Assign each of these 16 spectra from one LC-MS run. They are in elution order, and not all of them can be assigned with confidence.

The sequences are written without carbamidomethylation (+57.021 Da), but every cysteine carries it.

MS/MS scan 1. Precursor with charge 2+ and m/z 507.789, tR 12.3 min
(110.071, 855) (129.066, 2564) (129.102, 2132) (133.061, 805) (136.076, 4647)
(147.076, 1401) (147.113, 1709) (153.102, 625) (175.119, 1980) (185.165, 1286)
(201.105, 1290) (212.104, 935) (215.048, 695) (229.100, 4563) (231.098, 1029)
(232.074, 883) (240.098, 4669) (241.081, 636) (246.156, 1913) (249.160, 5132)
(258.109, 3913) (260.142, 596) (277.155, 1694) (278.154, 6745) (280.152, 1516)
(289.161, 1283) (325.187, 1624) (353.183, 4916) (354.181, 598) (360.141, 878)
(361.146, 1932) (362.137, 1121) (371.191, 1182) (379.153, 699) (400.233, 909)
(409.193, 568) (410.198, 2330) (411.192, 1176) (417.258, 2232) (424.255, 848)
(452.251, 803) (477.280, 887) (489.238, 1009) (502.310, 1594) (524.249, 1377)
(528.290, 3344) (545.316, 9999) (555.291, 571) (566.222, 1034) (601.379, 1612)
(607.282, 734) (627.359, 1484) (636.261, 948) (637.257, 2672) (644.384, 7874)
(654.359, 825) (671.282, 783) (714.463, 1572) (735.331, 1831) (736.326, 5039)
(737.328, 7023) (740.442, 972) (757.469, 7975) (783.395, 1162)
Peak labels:
175.119 → y1+
246.156 → y2+
417.258 → y3+
545.316 → y4+
644.384 → y5+
757.469 → y6+
258.109 → b2+
371.191 → b3+
400.233 → y3-NH3+
528.290 → y4-NH3+
627.359 → y5-NH3+
740.442 → y6-NH3+
240.098 → b2-H2O+
241.081 → b2-NH3+
353.183 → b3-H2O+
452.251 → b4-H2O+
Proposed sequence: EQLVQK[Carbamyl]AR
Probability correct: 0.90
Protein: 14-3-3 protein gamma (YWHAG, P61981)
Protein positions: 5-12
Protein's organism: Homo sapiens

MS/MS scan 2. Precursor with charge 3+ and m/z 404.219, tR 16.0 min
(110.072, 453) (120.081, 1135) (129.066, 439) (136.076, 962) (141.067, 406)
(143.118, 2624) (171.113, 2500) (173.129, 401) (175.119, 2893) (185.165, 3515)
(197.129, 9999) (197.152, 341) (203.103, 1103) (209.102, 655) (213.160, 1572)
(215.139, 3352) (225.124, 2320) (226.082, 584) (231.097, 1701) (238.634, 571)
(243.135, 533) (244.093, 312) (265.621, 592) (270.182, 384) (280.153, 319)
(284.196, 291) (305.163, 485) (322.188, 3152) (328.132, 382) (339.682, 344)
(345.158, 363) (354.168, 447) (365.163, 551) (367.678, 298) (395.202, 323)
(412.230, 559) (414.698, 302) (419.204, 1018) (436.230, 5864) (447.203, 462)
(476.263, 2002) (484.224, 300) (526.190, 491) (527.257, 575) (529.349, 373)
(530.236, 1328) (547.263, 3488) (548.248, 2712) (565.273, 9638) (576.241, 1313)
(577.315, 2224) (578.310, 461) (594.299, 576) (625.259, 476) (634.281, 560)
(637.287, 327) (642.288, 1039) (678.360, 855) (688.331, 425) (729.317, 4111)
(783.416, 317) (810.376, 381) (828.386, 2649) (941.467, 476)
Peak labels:
412.230 → y4+
527.257 → y5+
642.288 → y6+
729.317 → y7+
365.163 → y7++
828.386 → y8+
414.698 → y8++
941.467 → y9+
171.113 → b2+
270.182 → b3+
395.202 → y4-NH3+
625.259 → y6-NH3+
810.376 → y8-H2O+
143.118 → a2+
110.072 → imm H
Proposed sequence: VAVIVSN[Deamidated]DHAGK
Probability correct: 0.99
Protein: IgGFc-binding protein (FCGBP, Q9Y6R7)
Protein positions: 5356-5367
Protein's organism: Homo sapiens

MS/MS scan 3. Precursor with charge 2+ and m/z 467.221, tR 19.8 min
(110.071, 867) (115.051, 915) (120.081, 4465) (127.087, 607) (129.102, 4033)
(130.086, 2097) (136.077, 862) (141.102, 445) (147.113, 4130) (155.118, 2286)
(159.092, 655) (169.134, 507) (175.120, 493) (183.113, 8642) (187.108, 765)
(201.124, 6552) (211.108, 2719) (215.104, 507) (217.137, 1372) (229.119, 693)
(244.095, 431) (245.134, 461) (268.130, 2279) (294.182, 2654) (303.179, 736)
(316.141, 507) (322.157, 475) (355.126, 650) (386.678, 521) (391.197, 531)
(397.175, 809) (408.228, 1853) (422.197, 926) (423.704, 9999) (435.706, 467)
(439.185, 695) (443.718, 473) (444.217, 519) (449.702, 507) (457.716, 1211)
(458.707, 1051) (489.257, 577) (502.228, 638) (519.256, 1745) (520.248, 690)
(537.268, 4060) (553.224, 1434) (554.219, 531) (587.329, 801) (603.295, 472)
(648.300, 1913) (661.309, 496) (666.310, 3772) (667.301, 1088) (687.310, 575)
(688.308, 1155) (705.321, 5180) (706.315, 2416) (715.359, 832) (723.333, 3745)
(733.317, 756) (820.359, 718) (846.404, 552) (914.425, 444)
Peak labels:
147.113 → y1+
294.182 → y2+
408.228 → y3+
537.268 → y4+
666.310 → y5+
723.333 → y6+
211.108 → b2+
268.130 → b3+
397.175 → b4+
129.102 → y1-H2O+
130.086 → y1-NH3+
391.197 → y3-NH3+
519.256 → y4-H2O+
648.300 → y5-H2O+
705.321 → y6-H2O+
183.113 → a2+
458.707 → precursor-NH3++
244.095 → int EN
120.081 → imm F
Proposed sequence: D[Dehydrated]LGEENFK
Probability correct: 0.85
Protein: Albumin (ALB, P02768)
Protein positions: 37-44
Protein's organism: Homo sapiens

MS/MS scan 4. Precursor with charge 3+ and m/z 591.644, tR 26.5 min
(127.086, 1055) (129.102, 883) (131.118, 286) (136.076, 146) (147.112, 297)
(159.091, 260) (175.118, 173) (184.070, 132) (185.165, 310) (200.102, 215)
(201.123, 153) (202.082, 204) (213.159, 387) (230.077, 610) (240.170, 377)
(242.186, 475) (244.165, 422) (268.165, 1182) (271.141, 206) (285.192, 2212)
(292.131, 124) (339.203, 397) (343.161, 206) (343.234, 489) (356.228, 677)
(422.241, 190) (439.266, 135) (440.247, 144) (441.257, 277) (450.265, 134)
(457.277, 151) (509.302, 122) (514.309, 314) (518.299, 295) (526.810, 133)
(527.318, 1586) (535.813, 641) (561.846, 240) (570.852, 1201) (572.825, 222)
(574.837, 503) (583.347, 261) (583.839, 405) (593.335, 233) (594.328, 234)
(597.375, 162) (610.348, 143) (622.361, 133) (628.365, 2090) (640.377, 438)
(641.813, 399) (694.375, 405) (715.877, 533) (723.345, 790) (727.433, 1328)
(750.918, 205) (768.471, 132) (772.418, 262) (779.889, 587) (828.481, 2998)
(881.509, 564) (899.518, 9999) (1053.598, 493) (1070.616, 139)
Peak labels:
147.112 → y1+
244.165 → y2+
640.377 → y6+
768.471 → y7+
594.328 → y10++
715.877 → y12++
772.418 → y13++
230.077 → b2+
343.161 → b3+
129.102 → y1-H2O+
202.082 → a2+
136.076 → imm Y
159.091 → imm W
Proposed sequence: NDLGWYQQKPGK[Carbamyl]APK
Probability correct: 0.40

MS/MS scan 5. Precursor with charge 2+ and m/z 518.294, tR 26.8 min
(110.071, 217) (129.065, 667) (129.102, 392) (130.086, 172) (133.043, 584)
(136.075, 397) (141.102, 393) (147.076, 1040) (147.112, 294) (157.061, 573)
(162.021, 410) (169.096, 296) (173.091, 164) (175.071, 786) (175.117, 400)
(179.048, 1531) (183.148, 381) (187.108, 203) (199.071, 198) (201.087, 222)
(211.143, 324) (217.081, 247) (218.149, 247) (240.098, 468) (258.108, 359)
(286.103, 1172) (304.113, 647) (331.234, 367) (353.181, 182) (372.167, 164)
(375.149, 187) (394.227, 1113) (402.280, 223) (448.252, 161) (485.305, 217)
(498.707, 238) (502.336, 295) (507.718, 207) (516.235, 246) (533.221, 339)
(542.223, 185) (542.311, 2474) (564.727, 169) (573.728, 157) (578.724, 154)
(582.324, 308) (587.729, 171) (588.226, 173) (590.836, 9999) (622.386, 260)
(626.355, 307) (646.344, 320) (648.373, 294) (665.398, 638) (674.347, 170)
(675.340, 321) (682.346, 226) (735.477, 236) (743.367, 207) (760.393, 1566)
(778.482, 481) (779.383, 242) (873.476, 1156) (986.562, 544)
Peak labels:
147.112 → y1+
218.149 → y2+
331.234 → y3+
502.336 → y4+
665.398 → y5+
778.482 → y6+
258.108 → b2+
353.181 → b5++
129.102 → y1-H2O+
130.086 → y1-NH3+
485.305 → y4-NH3+
648.373 → y5-NH3+
240.098 → b2-H2O+
136.075 → imm Y
Proposed sequence: EQIYK[Carbamyl]LAK
Probability correct: 0.40

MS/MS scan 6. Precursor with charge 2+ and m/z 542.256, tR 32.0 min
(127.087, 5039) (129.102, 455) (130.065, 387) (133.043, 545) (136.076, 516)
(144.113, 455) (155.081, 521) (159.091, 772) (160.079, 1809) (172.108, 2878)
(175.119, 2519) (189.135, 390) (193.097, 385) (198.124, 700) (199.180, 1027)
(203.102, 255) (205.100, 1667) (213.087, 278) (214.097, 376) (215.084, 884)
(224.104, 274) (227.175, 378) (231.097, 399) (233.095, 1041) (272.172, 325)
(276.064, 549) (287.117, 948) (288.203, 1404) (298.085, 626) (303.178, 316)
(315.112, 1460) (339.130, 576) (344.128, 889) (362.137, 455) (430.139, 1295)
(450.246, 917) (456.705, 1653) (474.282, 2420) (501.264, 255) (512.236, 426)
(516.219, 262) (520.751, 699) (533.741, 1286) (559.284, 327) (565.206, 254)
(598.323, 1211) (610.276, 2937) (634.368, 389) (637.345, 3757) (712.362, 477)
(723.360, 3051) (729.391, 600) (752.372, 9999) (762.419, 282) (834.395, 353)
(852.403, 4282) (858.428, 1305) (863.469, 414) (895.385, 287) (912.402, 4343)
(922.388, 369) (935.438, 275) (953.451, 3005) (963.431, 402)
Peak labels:
175.119 → y1+
288.203 → y2+
474.282 → y3+
637.345 → y4+
752.372 → y5+
912.402 → y6+
456.705 → y6++
172.108 → b1+
315.112 → b2-NH3+
430.139 → b3-NH3+
144.113 → a1+
533.741 → precursor-NH3++
276.064 → int CD
133.043 → imm C(cam)
136.076 → imm Y
159.091 → imm W
Proposed sequence: [Carbamyl]-KCDYWIR
Probability correct: 0.50
Other candidates: K[Carbamyl]CDYWIR (0.35)
The peaks do not settle the modification site.
Protein: Neutrophil gelatinase-associated lipocalin (LCN2, P80188)
Protein positions: 95-101
Protein's organism: Homo sapiens

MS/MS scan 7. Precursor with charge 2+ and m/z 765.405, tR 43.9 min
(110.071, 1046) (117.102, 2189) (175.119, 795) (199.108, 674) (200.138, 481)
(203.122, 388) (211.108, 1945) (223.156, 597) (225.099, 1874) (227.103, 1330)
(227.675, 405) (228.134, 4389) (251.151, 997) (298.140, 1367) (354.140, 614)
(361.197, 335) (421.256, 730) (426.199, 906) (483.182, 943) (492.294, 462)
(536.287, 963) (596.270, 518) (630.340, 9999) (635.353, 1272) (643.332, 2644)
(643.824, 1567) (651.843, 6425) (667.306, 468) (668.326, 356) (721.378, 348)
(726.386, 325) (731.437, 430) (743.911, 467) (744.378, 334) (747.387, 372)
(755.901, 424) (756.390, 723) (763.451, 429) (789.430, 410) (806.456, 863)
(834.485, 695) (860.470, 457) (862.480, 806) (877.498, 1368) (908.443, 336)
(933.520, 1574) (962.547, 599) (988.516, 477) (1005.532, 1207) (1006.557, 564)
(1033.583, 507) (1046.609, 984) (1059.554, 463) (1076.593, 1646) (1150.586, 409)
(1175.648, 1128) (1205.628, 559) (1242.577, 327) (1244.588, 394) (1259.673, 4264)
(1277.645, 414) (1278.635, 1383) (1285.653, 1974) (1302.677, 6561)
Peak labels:
175.119 → y1+
421.256 → y3+
536.287 → y4+
635.353 → y5+
806.456 → y6+
877.498 → y7+
1005.532 → y8+
1076.593 → y9+
1205.628 → y10+
1302.677 → y11+
651.843 → y11++
228.134 → b2+
789.430 → y6-NH3+
860.470 → y7-NH3+
988.516 → y8-NH3+
1059.554 → y9-NH3+
1285.653 → y11-NH3+
643.332 → y11-NH3++
211.108 → b2-NH3+
200.138 → a2+
199.108 → int PE-CO
227.103 → int PE
298.140 → int PEA
426.199 → int QPEA
Proposed sequence: VQPEAQAK[Carbamyl]VDVFR
Probability correct: 0.90
Protein: Proteasome activator complex subunit 1 (PSME1, Q06323)
Protein positions: 6-18
Protein's organism: Homo sapiens

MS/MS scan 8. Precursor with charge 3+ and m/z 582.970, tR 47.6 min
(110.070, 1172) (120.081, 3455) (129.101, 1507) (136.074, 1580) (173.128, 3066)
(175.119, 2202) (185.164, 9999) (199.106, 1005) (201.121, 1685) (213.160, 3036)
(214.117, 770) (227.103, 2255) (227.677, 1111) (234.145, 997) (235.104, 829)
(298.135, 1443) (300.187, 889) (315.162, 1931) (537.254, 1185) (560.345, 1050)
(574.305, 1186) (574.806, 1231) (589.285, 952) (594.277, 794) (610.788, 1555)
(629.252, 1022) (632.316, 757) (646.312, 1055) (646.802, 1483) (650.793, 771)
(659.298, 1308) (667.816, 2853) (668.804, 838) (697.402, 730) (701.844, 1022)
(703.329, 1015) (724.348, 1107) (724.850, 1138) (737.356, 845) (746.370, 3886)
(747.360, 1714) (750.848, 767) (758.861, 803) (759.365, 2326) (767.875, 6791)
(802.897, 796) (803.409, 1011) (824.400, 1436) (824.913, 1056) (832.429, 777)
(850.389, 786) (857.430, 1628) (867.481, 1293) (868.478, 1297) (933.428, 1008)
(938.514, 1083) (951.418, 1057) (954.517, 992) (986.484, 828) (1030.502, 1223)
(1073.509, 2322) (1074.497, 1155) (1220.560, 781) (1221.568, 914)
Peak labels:
175.119 → y1+
560.345 → y4+
697.402 → y5+
857.430 → y6+
986.484 → y7+
1073.509 → y8+
537.254 → y8++
1220.560 → y9+
610.788 → y9++
667.816 → y10++
724.348 → y11++
767.875 → y12++
824.400 → y13++
213.160 → b2+
300.187 → b3+
594.277 → b10++
659.298 → y10-NH3++
758.861 → y12-H2O++
759.365 → y12-NH3++
185.164 → a2+
173.128 → int LS-CO
201.121 → int LS
235.104 → int FS
315.162 → int SLN
110.070 → imm H
120.081 → imm F
724.850 → y11++ isotope
1221.568 → y9+ isotope
Proposed sequence: VLSLNFSECHTK[Carbamyl]IR
Probability correct: 0.85
Protein: Ras GTPase-activating protein-binding protein 2 (G3BP2, Q9UN86)
Protein positions: 65-78
Protein's organism: Homo sapiens

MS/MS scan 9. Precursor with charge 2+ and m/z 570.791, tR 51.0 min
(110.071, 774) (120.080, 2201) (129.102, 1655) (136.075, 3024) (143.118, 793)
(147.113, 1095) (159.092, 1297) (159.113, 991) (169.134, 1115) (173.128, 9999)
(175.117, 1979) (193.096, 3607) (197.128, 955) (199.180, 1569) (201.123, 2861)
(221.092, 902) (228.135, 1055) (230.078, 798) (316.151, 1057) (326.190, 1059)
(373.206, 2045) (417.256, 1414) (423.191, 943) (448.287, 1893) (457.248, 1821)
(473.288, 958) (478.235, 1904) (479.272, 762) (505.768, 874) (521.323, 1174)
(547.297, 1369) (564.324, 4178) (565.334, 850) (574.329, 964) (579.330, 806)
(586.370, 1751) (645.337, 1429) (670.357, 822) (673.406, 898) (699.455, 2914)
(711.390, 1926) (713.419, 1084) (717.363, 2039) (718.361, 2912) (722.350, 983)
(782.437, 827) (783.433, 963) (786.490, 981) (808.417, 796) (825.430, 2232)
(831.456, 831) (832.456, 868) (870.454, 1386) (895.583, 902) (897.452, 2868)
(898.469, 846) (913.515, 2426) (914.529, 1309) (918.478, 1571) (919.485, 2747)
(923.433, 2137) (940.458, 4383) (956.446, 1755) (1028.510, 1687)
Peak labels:
175.117 → y1+
417.256 → y3+
564.324 → y4+
711.390 → y5+
825.430 → y6+
940.458 → y7+
201.123 → b2+
316.151 → b3+
547.297 → y4-NH3+
923.433 → y7-NH3+
173.128 → a2+
120.080 → imm F
Proposed sequence: SLDNFFAK[Carbamyl]R
Probability correct: 0.90
Protein: Protein CDV3 homolog (CDV3, Q9UKY7)
Protein positions: 8-16
Protein's organism: Homo sapiens

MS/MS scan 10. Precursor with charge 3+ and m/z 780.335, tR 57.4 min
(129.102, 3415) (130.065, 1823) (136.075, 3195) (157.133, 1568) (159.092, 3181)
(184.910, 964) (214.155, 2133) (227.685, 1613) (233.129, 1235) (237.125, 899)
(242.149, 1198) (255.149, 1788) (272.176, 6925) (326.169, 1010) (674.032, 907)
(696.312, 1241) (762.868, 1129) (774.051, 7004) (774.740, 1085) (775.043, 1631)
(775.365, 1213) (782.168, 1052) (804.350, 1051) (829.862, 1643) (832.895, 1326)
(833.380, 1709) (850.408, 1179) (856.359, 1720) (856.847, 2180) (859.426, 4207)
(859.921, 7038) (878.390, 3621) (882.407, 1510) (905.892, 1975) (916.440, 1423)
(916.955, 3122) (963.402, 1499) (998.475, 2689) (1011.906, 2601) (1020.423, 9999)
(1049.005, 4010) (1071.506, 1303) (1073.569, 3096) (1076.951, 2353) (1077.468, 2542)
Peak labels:
882.407 → y6+
856.359 → y13++
905.892 → y14++
963.402 → y15++
1020.423 → y16++
1076.951 → y17++
1011.906 → y16-NH3++
272.176 → a2+
136.075 → imm Y
159.092 → imm W
Proposed sequence: WINDVEDSYGQQWTYEQR with a sodium ion in place of a proton (+21.982 Da) (unlocalised)
Probability correct: 0.30

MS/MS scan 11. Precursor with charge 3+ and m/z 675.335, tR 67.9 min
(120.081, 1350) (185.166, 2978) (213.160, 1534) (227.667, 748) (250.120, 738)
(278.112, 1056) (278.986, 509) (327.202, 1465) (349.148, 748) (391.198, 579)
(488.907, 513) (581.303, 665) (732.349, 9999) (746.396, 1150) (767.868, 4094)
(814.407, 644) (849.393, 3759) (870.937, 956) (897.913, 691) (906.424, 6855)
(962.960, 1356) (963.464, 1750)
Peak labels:
746.396 → y6+
732.349 → y13++
767.868 → y14++
849.393 → y15++
906.424 → y16++
962.960 → y17++
213.160 → b2+
327.202 → b3+
897.913 → y16-NH3++
185.166 → a2+
250.120 → int NY-CO
278.112 → int NY
349.148 → int NYA
391.198 → int LNY
963.464 → y17++ isotope
Proposed sequence: VLNYAPGPLDTDMQQLAR with a sodium ion in place of a proton (+21.982 Da) (unlocalised)
Probability correct: 0.40

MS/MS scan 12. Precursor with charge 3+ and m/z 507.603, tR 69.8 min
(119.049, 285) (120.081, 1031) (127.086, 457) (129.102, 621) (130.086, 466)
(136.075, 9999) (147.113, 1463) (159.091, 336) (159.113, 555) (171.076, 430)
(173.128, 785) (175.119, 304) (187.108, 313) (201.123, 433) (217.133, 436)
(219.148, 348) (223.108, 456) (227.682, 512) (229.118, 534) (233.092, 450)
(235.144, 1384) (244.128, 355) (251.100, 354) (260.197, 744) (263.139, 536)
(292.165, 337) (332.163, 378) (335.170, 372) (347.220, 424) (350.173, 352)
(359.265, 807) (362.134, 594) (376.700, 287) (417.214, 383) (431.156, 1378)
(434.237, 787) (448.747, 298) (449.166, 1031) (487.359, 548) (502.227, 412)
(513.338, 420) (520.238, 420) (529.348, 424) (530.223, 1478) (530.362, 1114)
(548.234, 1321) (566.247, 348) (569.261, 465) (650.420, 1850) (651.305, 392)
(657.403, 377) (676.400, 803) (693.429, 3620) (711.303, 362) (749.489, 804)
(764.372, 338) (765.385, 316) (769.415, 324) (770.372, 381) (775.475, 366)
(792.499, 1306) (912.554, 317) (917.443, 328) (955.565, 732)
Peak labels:
147.113 → y1+
260.197 → y2+
359.265 → y3+
530.362 → y4+
693.429 → y5+
347.220 → y5++
792.499 → y6+
955.565 → y7+
566.247 → b5+
129.102 → y1-H2O+
130.086 → y1-NH3+
513.338 → y4-NH3+
676.400 → y5-NH3+
775.475 → y6-NH3+
362.134 → b3-H2O+
449.166 → b4-H2O+
548.234 → b5-H2O+
711.303 → b6-H2O+
159.113 → int SV-CO
187.108 → int SV
223.108 → int SY-CO
233.092 → int SY-H2O
235.144 → int VY-CO
251.100 → int SY
263.139 → int VY
332.163 → int YSV-H2O
335.170 → int YK[Carbamyl]
350.173 → int YSV
434.237 → int VYK[Carbamyl]
136.075 → imm Y
Proposed sequence: ESYSVYVYK[Carbamyl]VLK
Probability correct: 0.90

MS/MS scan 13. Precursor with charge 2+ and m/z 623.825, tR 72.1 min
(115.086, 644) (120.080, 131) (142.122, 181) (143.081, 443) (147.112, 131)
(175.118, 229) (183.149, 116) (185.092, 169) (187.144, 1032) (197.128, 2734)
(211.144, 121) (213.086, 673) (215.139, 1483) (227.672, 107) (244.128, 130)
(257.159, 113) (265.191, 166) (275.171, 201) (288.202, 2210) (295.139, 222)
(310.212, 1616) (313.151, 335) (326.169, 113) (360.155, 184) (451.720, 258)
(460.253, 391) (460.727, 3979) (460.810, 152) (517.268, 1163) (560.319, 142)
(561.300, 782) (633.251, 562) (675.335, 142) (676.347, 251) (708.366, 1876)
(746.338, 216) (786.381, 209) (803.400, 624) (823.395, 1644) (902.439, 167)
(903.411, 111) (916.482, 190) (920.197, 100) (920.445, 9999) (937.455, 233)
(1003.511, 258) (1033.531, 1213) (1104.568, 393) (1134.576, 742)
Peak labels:
147.112 → y1+
275.171 → y2+
560.319 → y4+
675.335 → y5+
803.400 → y6+
916.482 → y7+
1003.511 → y8+
1104.568 → y9+
143.081 → b1+
244.128 → b2+
257.159 → y2-H2O+
786.381 → y6-NH3+
313.151 → b3-H2O+
115.086 → a1+
Proposed sequence: [Carbamyl]-VTSIQDWVQK
Probability correct: 0.40

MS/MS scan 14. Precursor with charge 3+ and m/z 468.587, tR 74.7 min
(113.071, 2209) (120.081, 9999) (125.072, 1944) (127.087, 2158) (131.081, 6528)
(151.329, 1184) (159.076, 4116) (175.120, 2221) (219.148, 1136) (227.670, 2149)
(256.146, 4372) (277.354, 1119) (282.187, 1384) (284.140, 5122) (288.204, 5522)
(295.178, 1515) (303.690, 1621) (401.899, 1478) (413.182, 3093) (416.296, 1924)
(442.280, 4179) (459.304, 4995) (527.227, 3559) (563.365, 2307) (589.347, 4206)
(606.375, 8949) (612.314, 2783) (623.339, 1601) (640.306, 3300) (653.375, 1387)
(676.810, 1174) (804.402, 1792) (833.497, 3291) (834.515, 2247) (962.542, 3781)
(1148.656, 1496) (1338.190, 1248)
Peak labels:
175.120 → y1+
288.204 → y2+
459.304 → y3+
606.375 → y4+
303.690 → y4++
833.497 → y7+
962.542 → y8+
623.339 → y10++
159.076 → b2+
442.280 → y3-NH3+
589.347 → y4-NH3+
295.178 → y4-NH3++
131.081 → a2+
256.146 → int PW-CO
284.140 → int PW
413.182 → int PWE
527.227 → int PWEGG
640.306 → int PWEGGL
120.081 → imm F
Proposed sequence: GTPWEGGLFK[Carbamyl]LR
Probability correct: 0.90
Protein: SUMO-conjugating enzyme UBC9 (UBE2I, P63279)
Protein positions: 50-61
Protein's organism: Homo sapiens

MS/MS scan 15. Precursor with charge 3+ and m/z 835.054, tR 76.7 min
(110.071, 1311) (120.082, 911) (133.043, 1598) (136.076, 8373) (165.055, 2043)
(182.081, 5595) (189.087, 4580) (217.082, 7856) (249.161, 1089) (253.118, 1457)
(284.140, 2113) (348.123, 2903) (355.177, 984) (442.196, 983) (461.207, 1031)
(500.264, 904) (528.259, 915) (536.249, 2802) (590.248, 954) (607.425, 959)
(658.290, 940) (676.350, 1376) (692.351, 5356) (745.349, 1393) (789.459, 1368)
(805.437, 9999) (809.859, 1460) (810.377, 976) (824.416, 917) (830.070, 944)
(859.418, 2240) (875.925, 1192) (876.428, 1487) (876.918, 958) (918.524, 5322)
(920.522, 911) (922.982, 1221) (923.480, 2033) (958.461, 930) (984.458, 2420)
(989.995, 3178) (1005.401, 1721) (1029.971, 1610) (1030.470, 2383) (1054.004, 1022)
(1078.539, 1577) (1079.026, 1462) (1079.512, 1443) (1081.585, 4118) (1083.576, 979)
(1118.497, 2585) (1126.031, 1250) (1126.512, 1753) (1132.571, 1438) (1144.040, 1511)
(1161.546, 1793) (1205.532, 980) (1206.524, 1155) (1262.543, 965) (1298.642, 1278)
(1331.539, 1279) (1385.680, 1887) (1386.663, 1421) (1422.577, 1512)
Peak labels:
182.081 → y1+
253.118 → y2+
536.249 → y4+
692.351 → y5+
805.437 → y6+
918.524 → y7+
1081.585 → y8+
1298.642 → y10+
1385.680 → y11+
875.925 → y14++
1144.040 → y18++
217.082 → b2+
348.123 → b3+
461.207 → b4+
590.248 → b5+
1005.401 → b8+
1118.497 → b9+
1205.532 → b10+
1262.543 → b11+
1422.577 → b12+
984.458 → b16++
1126.031 → b18++
1161.546 → b19++
189.087 → a2+
284.140 → int PW
355.177 → int PWA
110.071 → imm H
133.043 → imm C(cam)
136.076 → imm Y
876.428 → y14++ isotope
Proposed sequence: SEMIEYHDISGCYILRPWAY
Probability correct: 0.99
Protein: Bifunctional glutamate/proline--tRNA ligase (EPRS1, P07814)
Protein positions: 1035-1054
Protein's organism: Homo sapiens

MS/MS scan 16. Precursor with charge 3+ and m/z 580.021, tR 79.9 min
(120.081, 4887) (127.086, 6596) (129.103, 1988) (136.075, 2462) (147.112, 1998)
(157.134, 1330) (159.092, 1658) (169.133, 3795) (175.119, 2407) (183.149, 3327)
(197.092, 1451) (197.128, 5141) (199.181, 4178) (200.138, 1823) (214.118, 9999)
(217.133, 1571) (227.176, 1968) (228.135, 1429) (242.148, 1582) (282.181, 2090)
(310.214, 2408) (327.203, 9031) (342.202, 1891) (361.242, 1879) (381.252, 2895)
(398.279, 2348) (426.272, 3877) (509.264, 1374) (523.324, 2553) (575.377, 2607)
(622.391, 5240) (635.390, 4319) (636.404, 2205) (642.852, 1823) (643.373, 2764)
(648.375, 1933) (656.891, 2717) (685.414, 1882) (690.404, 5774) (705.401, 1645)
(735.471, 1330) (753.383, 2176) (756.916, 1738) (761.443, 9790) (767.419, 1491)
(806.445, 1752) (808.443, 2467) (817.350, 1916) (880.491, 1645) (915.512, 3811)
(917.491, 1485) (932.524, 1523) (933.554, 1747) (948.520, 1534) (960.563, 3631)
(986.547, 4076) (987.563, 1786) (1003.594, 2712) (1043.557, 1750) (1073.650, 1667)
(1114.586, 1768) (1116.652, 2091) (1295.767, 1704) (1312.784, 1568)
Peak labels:
147.112 → y1+
361.242 → y3+
575.377 → y5+
690.404 → y6+
761.443 → y7+
932.524 → y8+
1003.594 → y9+
1116.652 → y10+
1312.784 → y12+
656.891 → y12++
214.118 → b2+
327.203 → b3+
426.272 → b4+
523.324 → b5+
622.391 → b6+
735.471 → b7+
129.103 → y1-H2O+
915.512 → y8-NH3+
986.547 → y9-NH3+
1295.767 → y12-NH3+
648.375 → y12-NH3++
197.092 → b2-NH3+
398.279 → a4+
169.133 → int VP-CO
197.128 → int VP
200.138 → int NI-CO
228.135 → int NI
310.214 → int IVP
381.252 → int PVIA
Proposed sequence: VNIVPVIAK[Carbamyl]ADTLTLK
Probability correct: 0.90
Protein: Septin-2 (SEPTIN2, Q15019)
Protein positions: 175-190
Protein's organism: Homo sapiens

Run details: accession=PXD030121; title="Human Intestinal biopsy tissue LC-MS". Sample from Homo sapiens. Sample conditions: material: colon biopsy tissue; clinical group: severe ulcerative colitis; treatment: none (no infliximab history). The digest was prepared with trypsin. Instrument: Orbitrap Exploris 480 (fragmentation by HCD).